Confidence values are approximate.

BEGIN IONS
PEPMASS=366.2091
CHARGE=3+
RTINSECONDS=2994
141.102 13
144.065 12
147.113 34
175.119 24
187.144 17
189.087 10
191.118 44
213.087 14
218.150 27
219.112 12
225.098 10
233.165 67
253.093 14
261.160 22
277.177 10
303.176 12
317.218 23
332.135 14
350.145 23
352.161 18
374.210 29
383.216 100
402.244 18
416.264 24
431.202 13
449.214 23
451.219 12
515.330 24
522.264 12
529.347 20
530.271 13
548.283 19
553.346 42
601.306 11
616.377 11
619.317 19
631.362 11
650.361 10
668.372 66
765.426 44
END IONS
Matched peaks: y1 = 147.11, y2 = 218.15, y3 = 317.22, y5 = 553.35, y5 2+ = 277.18, y6 = 668.37, y7 = 765.43, y7 2+ = 383.22, b2 = 261.16, a2 = 233.17, internal-FA-CO = 191.12, internal-PN[Deamidated] = 213.09, internal-FA = 219.11, internal-N[Deamidated]H-CO = 225.10, internal-N[Deamidated]H = 253.09, internal-PN[Deamidated]H = 350.15, internal-N[Deamidated]HV = 352.16, internal-PN[Deamidated]HV = 449.21, internal-PN[Deamidated]HVV = 548.28, internal-PN[Deamidated]HVVA = 619.32
Sequences that fit: {"IFAPN[Deamidated]HVVAK": "high, 99%"}
Modifications: deamidation on N5
Calculated monoisotopic mass: 1095.6077 Da
Error: -2.0 ppm
Matched intensity: 67%
Bonds covered: 7 of 9
Order not shown by the fragments: I1-F2, H6-V7

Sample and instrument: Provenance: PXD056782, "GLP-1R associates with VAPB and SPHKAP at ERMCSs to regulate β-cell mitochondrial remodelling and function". The sample was taken from Rattus norvegicus. Digestion enzyme: trypsin. Instrument: Q Exactive; fragmentation: HCD.